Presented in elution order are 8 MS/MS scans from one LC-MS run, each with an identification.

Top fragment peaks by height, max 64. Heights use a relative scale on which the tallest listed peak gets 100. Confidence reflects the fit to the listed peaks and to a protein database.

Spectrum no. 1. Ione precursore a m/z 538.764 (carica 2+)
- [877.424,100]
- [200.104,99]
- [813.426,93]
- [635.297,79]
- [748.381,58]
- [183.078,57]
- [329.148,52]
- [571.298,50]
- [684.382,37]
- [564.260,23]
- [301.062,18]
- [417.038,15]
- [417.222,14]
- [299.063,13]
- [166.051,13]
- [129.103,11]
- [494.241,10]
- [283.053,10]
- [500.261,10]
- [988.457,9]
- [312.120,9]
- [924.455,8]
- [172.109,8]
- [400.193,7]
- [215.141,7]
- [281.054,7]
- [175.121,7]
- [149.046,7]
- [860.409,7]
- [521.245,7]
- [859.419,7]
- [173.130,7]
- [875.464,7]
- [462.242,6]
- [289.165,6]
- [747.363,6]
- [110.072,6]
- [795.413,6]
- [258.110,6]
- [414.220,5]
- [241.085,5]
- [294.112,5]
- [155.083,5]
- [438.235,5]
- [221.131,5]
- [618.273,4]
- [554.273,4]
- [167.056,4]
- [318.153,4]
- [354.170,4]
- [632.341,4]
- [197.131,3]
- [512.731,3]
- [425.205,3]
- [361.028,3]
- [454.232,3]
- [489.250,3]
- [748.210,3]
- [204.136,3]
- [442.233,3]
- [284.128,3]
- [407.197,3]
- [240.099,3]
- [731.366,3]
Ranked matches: {"AQEIAM(ox)QNR": "99%"}
Source protein: Methylcrotonoyl-CoA carboxylase beta chain, mitochondrial (MCCC2, Q9HCC0)
Protein's organism: Homo sapiens
Annotated peaks:
- [877.424,100] y7
- [200.104,99] b2
- [813.426,93] y7-64
- [635.297,79] y5
- [748.381,58] y6
- [183.078,57] b2-17
- [329.148,52] b3
- [571.298,50] y5-64
- [684.382,37] y6-64
- [564.260,23] y4
- [301.062,18] unassigned
- [417.038,15] unassigned
- [417.222,14] y3
- [299.063,13] unassigned
- [166.051,13] unassigned
- [129.103,11] unassigned
- [494.241,10] y8-18^2+
- [283.053,10] unassigned
- [500.261,10] y4-64
- [988.457,9] y8-17
- [312.120,9] b3-17
- [924.455,8] unassigned
- [172.109,8] a2
- [400.193,7] y3-17
- [215.141,7] unassigned
- [281.054,7] unassigned
- [175.121,7] y1
- [149.046,7] unassigned
- [860.409,7] unassigned
- [521.245,7] unassigned
- [859.419,7] y7-18
- [173.130,7] unassigned
- [875.464,7] unassigned
- [462.242,6] unassigned
- [289.165,6] y2
- [747.363,6] unassigned
- [110.072,6] unassigned
- [795.413,6] unassigned
- [258.110,6] internal QE
- [414.220,5] unassigned
- [241.085,5] unassigned
- [294.112,5] unassigned
- [155.083,5] unassigned
- [438.235,5] unassigned
- [221.131,5] unassigned
- [618.273,4] y5-17
- [554.273,4] unassigned
- [167.056,4] unassigned
- [318.153,4] y5^2+
- [354.170,4] unassigned
- [632.341,4] unassigned
- [197.131,3] unassigned
- [512.731,3] unassigned
- [425.205,3] b4-17
- [361.028,3] unassigned
- [454.232,3] unassigned
- [489.250,3] unassigned
- [748.210,3] unassigned
- [204.136,3] unassigned
- [442.233,3] b4
- [284.128,3] unassigned
- [407.197,3] unassigned
- [240.099,3] internal QE-18
- [731.366,3] unassigned

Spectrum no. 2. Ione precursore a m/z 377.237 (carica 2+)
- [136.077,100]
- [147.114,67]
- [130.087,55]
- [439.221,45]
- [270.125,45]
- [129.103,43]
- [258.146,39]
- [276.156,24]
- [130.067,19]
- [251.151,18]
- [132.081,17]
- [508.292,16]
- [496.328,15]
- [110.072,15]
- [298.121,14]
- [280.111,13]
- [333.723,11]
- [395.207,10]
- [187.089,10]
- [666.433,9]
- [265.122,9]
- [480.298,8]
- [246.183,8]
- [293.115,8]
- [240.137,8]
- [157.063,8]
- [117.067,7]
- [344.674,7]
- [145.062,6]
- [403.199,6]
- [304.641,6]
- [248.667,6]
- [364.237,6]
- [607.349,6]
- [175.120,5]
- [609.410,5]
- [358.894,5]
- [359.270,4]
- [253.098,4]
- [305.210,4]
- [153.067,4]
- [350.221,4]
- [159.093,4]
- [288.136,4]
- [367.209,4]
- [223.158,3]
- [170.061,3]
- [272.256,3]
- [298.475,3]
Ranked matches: {"SGLHLVK": "99%"}
Annotated peaks:
- [136.077,100] unassigned
- [147.114,67] y1
- [130.087,55] y1-17
- [439.221,45] unassigned
- [270.125,45] unassigned
- [129.103,43] y1-18
- [258.146,39] b3
- [276.156,24] unassigned
- [130.067,19] unassigned
- [251.151,18] unassigned
- [132.081,17] unassigned
- [508.292,16] b5
- [496.328,15] y4
- [110.072,15] H immonium
- [298.121,14] unassigned
- [280.111,13] unassigned
- [333.723,11] y6^2+
- [395.207,10] b4
- [187.089,10] unassigned
- [666.433,9] y6
- [265.122,9] unassigned
- [480.298,8] a5
- [246.183,8] y2
- [293.115,8] unassigned
- [240.137,8] b3-18
- [157.063,8] unassigned
- [117.067,7] a2
- [344.674,7] unassigned
- [145.062,6] b2
- [403.199,6] unassigned
- [304.641,6] unassigned
- [248.667,6] y4^2+
- [364.237,6] internal LHL
- [607.349,6] unassigned
- [175.120,5] unassigned
- [609.410,5] y5
- [358.894,5] unassigned
- [359.270,4] y3
- [253.098,4] unassigned
- [305.210,4] y5^2+
- [153.067,4] unassigned
- [350.221,4] internal HLV
- [159.093,4] unassigned
- [288.136,4] unassigned
- [367.209,4] a4
- [223.158,3] unassigned
- [170.061,3] unassigned
- [272.256,3] unassigned
- [298.475,3] unassigned

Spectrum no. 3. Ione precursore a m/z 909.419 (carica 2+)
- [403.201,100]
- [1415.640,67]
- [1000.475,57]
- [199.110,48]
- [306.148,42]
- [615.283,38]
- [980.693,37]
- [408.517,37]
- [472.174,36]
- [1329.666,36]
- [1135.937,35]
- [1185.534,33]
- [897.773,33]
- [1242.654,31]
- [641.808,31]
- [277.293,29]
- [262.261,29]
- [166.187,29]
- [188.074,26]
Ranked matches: {"ETDGSSQIKQEPDPTW": "90%"}
Source protein: General transcription factor II-I (GTF2I, P78347)
Protein's organism: Homo sapiens
Annotated peaks:
- [403.201,100] y3
- [1415.640,67] b13
- [1000.475,57] y8
- [199.110,48] internal PT
- [306.148,42] y2
- [615.283,38] y5
- [980.693,37] unassigned
- [408.517,37] unassigned
- [472.174,36] b5-18
- [1329.666,36] unassigned
- [1135.937,35] unassigned
- [1185.534,33] unassigned
- [897.773,33] unassigned
- [1242.654,31] unassigned
- [641.808,31] b12-18^2+
- [277.293,29] unassigned
- [262.261,29] unassigned
- [166.187,29] unassigned
- [188.074,26] unassigned

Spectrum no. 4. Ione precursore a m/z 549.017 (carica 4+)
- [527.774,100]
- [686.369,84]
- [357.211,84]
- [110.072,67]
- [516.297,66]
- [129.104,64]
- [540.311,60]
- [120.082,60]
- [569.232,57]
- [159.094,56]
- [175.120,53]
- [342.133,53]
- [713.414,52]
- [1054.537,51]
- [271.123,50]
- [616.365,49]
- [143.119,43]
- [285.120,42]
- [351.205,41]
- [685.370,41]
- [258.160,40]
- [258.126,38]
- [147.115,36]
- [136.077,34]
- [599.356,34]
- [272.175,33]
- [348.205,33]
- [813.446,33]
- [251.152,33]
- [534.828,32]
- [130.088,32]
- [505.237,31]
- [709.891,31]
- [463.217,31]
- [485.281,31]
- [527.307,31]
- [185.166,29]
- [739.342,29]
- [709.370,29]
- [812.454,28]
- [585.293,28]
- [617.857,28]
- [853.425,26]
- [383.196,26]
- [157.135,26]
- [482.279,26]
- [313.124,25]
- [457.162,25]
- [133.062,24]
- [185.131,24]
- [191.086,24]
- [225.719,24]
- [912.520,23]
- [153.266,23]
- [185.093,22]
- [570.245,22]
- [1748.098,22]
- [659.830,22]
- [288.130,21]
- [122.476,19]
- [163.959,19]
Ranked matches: {"HM(ox)FHVAWVDPEDPHKGFK": "99%"}
Source protein: Acetyl-CoA carboxylase 2 (ACACB, O00763)
Protein's organism: Homo sapiens
Annotated peaks:
- [527.774,100] y9^2+
- [686.369,84] unassigned
- [357.211,84] y6^2+
- [110.072,67] H immonium
- [516.297,66] unassigned
- [129.104,64] y1-18
- [540.311,60] unassigned
- [120.082,60] F immonium
- [569.232,57] b4
- [159.094,56] W immonium
- [175.120,53] unassigned
- [342.133,53] internal DPE
- [713.414,52] y6
- [1054.537,51] y9
- [271.123,50] unassigned
- [616.365,49] y5
- [143.119,43] unassigned
- [285.120,42] b4^2+
- [351.205,41] y3
- [685.370,41] unassigned
- [258.160,40] unassigned
- [258.126,38] unassigned
- [147.115,36] y1
- [136.077,34] unassigned
- [599.356,34] unassigned
- [272.175,33] unassigned
- [348.205,33] unassigned
- [813.446,33] unassigned
- [251.152,33] unassigned
- [534.828,32] unassigned
- [130.088,32] y1-17
- [505.237,31] b4-64
- [709.891,31] unassigned
- [463.217,31] b7^2+
- [485.281,31] unassigned
- [527.307,31] unassigned
- [185.166,29] unassigned
- [739.342,29] b6
- [709.370,29] unassigned
- [812.454,28] unassigned
- [585.293,28] y10^2+
- [617.857,28] unassigned
- [853.425,26] unassigned
- [383.196,26] unassigned
- [157.135,26] unassigned
- [482.279,26] unassigned
- [313.124,25] unassigned
- [457.162,25] internal DPED
- [133.062,24] unassigned
- [185.131,24] unassigned
- [191.086,24] unassigned
- [225.719,24] unassigned
- [912.520,23] unassigned
- [153.266,23] unassigned
- [185.093,22] unassigned
- [570.245,22] unassigned
- [1748.098,22] unassigned
- [659.830,22] unassigned
- [288.130,21] unassigned
- [122.476,19] unassigned
- [163.959,19] unassigned

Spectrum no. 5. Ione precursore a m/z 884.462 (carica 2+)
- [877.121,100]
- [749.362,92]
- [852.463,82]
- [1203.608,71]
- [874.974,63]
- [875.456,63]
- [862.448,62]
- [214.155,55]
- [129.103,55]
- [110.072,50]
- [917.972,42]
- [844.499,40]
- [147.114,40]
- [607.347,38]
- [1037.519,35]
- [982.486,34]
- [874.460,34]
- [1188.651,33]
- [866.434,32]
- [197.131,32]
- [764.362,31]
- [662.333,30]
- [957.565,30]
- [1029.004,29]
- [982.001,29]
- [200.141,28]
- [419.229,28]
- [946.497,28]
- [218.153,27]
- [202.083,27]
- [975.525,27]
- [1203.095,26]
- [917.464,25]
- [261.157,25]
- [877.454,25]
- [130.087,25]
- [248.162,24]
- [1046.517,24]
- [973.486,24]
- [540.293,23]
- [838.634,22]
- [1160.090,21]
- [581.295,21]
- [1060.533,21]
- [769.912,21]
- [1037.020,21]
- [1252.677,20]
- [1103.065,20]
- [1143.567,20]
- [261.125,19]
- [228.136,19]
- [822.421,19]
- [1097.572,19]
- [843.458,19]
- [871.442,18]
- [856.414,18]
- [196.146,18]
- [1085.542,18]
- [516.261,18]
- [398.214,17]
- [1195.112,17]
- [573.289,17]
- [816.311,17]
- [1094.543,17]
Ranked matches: {"(pyro)-QGPLHGM(ox)LINTPYVTK": "90%"}
Source protein: Acetyl-CoA carboxylase 1 (ACACA, Q13085)
Protein's organism: Homo sapiens
Annotated peaks:
- [877.121,100] unassigned
- [749.362,92] unassigned
- [852.463,82] parent-64^2+
- [1203.608,71] unassigned
- [874.974,63] unassigned
- [875.456,63] parent-18^2+
- [862.448,62] unassigned
- [214.155,55] unassigned
- [129.103,55] y1-18
- [110.072,50] H immonium
- [917.972,42] unassigned
- [844.499,40] unassigned
- [147.114,40] y1
- [607.347,38] y5
- [1037.519,35] unassigned
- [982.486,34] unassigned
- [874.460,34] unassigned
- [1188.651,33] unassigned
- [866.434,32] unassigned
- [197.131,32] unassigned
- [764.362,31] unassigned
- [662.333,30] unassigned
- [957.565,30] unassigned
- [1029.004,29] unassigned
- [982.001,29] unassigned
- [200.141,28] unassigned
- [419.229,28] unassigned
- [946.497,28] b9
- [218.153,27] unassigned
- [202.083,27] unassigned
- [975.525,27] unassigned
- [1203.095,26] unassigned
- [917.464,25] unassigned
- [261.157,25] unassigned
- [877.454,25] unassigned
- [130.087,25] y1-17
- [248.162,24] y2
- [1046.517,24] unassigned
- [973.486,24] unassigned
- [540.293,23] unassigned
- [838.634,22] unassigned
- [1160.090,21] unassigned
- [581.295,21] b11^2+
- [1060.533,21] b10
- [769.912,21] unassigned
- [1037.020,21] unassigned
- [1252.677,20] y11
- [1103.065,20] unassigned
- [1143.567,20] b11-18
- [261.125,19] unassigned
- [228.136,19] unassigned
- [822.421,19] unassigned
- [1097.572,19] unassigned
- [843.458,19] unassigned
- [871.442,18] unassigned
- [856.414,18] unassigned
- [196.146,18] unassigned
- [1085.542,18] unassigned
- [516.261,18] b5
- [398.214,17] unassigned
- [1195.112,17] unassigned
- [573.289,17] b6
- [816.311,17] unassigned
- [1094.543,17] unassigned

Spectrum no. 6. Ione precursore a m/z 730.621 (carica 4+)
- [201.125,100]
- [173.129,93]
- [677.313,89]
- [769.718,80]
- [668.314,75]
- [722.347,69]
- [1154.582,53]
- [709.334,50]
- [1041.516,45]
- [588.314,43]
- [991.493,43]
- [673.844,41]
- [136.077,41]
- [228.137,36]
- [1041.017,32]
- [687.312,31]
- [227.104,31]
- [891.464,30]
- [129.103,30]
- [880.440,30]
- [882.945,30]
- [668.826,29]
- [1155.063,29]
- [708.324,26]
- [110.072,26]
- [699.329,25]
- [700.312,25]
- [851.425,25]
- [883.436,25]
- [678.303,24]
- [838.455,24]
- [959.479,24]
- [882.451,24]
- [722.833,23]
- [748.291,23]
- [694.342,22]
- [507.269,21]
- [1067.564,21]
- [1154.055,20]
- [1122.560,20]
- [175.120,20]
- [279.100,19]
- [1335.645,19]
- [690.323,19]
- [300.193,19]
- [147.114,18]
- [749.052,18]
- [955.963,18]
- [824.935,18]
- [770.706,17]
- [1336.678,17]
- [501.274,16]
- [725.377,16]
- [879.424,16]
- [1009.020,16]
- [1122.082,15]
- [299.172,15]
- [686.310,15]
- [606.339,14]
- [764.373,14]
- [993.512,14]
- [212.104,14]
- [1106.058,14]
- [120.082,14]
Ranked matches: {"SLVQANPEVAM(ox)DSIIHMTQHISPTQR": "98%"}
Source protein: Acetyl-CoA carboxylase 1 (ACACA, Q13085)
Protein's organism: Homo sapiens
Annotated peaks:
- [201.125,100] b2
- [173.129,93] a2
- [677.313,89] unassigned
- [769.718,80] y20^3+
- [668.314,75] unassigned
- [722.347,69] unassigned
- [1154.582,53] unassigned
- [709.334,50] unassigned
- [1041.516,45] b19^2+
- [588.314,43] y5
- [991.493,43] y17^2+
- [673.844,41] unassigned
- [136.077,41] unassigned
- [228.137,36] unassigned
- [1041.017,32] y18^2+
- [687.312,31] unassigned
- [227.104,31] unassigned
- [891.464,30] unassigned
- [129.103,30] unassigned
- [880.440,30] unassigned
- [882.945,30] y15^2+ iso1
- [668.826,29] unassigned
- [1155.063,29] unassigned
- [708.324,26] unassigned
- [110.072,26] H immonium
- [699.329,25] unassigned
- [700.312,25] unassigned
- [851.425,25] unassigned
- [883.436,25] unassigned
- [678.303,24] unassigned
- [838.455,24] y7
- [959.479,24] unassigned
- [882.451,24] y15^2+
- [722.833,23] unassigned
- [748.291,23] unassigned
- [694.342,22] y18^3+
- [507.269,21] unassigned
- [1067.564,21] y9
- [1154.055,20] y20^2+
- [1122.560,20] unassigned
- [175.120,20] y1
- [279.100,19] unassigned
- [1335.645,19] y11
- [690.323,19] unassigned
- [300.193,19] b3
- [147.114,18] unassigned
- [749.052,18] unassigned
- [955.963,18] y16^2+
- [824.935,18] y14^2+
- [770.706,17] unassigned
- [1336.678,17] unassigned
- [501.274,16] y4
- [725.377,16] unassigned
- [879.424,16] unassigned
- [1009.020,16] y18-64^2+
- [1122.082,15] unassigned
- [299.172,15] internal VQA
- [686.310,15] unassigned
- [606.339,14] unassigned
- [764.373,14] unassigned
- [993.512,14] unassigned
- [212.104,14] unassigned
- [1106.058,14] unassigned
- [120.082,14] unassigned

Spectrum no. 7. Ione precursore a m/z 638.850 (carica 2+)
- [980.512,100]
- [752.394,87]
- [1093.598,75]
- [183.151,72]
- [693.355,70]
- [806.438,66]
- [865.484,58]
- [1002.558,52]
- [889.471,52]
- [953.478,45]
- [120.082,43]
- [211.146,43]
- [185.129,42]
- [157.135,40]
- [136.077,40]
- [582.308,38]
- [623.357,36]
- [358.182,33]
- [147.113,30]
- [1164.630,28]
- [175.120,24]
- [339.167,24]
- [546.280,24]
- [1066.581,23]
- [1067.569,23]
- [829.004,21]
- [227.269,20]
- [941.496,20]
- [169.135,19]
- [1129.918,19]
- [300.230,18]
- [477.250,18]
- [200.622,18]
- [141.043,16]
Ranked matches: {"LPLM(ox)IFANWR": "99%"}
Source protein: Acetyl-CoA carboxylase 2 (ACACB, O00763)
Protein's organism: Homo sapiens
Annotated peaks:
- [980.512,100] unassigned
- [752.394,87] unassigned
- [1093.598,75] unassigned
- [183.151,72] a2
- [693.355,70] y5
- [806.438,66] y6
- [865.484,58] unassigned
- [1002.558,52] y8-64
- [889.471,52] y7-64
- [953.478,45] y7
- [120.082,43] F immonium
- [211.146,43] b2
- [185.129,42] unassigned
- [157.135,40] unassigned
- [136.077,40] unassigned
- [582.308,38] y9^2+
- [623.357,36] unassigned
- [358.182,33] internal PLM(ox)
- [147.113,30] unassigned
- [1164.630,28] unassigned
- [175.120,24] y1
- [339.167,24] unassigned
- [546.280,24] y4
- [1066.581,23] unassigned
- [1067.569,23] unassigned
- [829.004,21] unassigned
- [227.269,20] unassigned
- [941.496,20] unassigned
- [169.135,19] unassigned
- [1129.918,19] unassigned
- [300.230,18] unassigned
- [477.250,18] unassigned
- [200.622,18] unassigned
- [141.043,16] unassigned
Probably co-isolated: LALDIEIATYR (2+), giving b2 185.129, y5 623.357, y6 752.394, y7 865.484, y8 980.512, y9 1093.598, y10 1164.630

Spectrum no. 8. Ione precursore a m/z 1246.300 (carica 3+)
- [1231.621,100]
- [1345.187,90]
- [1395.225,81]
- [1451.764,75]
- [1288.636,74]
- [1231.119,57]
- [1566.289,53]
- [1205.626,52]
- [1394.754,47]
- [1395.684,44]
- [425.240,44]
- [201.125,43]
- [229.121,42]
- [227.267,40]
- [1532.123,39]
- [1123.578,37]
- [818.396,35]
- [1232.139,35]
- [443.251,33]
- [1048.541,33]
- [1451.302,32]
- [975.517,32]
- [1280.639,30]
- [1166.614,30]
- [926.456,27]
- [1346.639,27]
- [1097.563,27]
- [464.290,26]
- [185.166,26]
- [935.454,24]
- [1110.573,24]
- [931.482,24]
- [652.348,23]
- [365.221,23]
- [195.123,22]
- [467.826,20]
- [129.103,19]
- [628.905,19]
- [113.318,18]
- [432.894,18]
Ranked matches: {"DILTYTELVLDSQGQLVEMNRLPGGNEVGMVAFK": "90%"}
Source protein: Acetyl-CoA carboxylase 2 (ACACB, O00763)
Protein's organism: Homo sapiens
Annotated peaks:
- [1231.621,100] y23^2+ iso1
- [1345.187,90] y25^2+
- [1395.225,81] unassigned
- [1451.764,75] unassigned
- [1288.636,74] y24^2+
- [1231.119,57] y23^2+
- [1566.289,53] y29^2+
- [1205.626,52] unassigned
- [1394.754,47] unassigned
- [1395.684,44] unassigned
- [425.240,44] b4-18
- [201.125,43] a2
- [229.121,42] b2
- [227.267,40] unassigned
- [1532.123,39] unassigned
- [1123.578,37] y21^2+
- [818.396,35] b7-18
- [1232.139,35] unassigned
- [443.251,33] b4
- [1048.541,33] b9
- [1451.302,32] unassigned
- [975.517,32] unassigned
- [1280.639,30] unassigned
- [1166.614,30] unassigned
- [926.456,27] unassigned
- [1346.639,27] unassigned
- [1097.563,27] unassigned
- [464.290,26] y4
- [185.166,26] unassigned
- [935.454,24] unassigned
- [1110.573,24] unassigned
- [931.482,24] b8-18
- [652.348,23] y6
- [365.221,23] y3
- [195.123,22] unassigned
- [467.826,20] unassigned
- [129.103,19] y1-18
- [628.905,19] unassigned
- [113.318,18] unassigned
- [432.894,18] unassigned

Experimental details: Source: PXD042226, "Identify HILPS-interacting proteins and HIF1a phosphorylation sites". The origin of the sample is Homo sapiens. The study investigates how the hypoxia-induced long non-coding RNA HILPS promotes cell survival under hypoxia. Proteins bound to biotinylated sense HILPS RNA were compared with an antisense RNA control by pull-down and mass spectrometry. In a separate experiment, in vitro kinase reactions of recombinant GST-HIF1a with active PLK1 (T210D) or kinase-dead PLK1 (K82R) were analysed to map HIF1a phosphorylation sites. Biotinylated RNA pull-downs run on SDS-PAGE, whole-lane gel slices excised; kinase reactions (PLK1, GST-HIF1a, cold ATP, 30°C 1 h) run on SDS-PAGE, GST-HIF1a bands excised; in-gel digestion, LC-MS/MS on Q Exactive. Digestion was done with trypsin. Precursors were fragmented using HCD; instrument: Q Exactive.